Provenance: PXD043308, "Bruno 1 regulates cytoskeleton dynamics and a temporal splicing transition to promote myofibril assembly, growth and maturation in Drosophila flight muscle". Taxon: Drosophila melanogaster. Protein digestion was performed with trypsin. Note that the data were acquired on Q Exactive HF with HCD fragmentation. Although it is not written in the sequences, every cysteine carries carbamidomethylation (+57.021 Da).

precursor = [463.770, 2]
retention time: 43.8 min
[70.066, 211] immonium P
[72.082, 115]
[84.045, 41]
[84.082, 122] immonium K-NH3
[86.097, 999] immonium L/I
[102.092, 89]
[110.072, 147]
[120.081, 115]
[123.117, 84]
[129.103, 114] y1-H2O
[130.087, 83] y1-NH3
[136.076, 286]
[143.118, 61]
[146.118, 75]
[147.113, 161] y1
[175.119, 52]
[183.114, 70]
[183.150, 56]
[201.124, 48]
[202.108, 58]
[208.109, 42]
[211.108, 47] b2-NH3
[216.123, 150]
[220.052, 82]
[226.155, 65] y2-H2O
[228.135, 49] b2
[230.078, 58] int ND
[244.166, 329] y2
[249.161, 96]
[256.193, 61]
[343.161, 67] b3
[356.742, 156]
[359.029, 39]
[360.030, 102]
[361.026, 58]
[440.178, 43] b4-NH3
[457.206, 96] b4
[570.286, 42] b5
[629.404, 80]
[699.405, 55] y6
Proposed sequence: LNDNLLPK
Estimated probability: 99%
Theoretical neutral mass: 925.5233 Da | Cleavages seen: 6 of 7 | Protein match: Kazachoc, isoform G (kcc, A0A0B4LGD3) | Residues the ladder does not order: L1-N2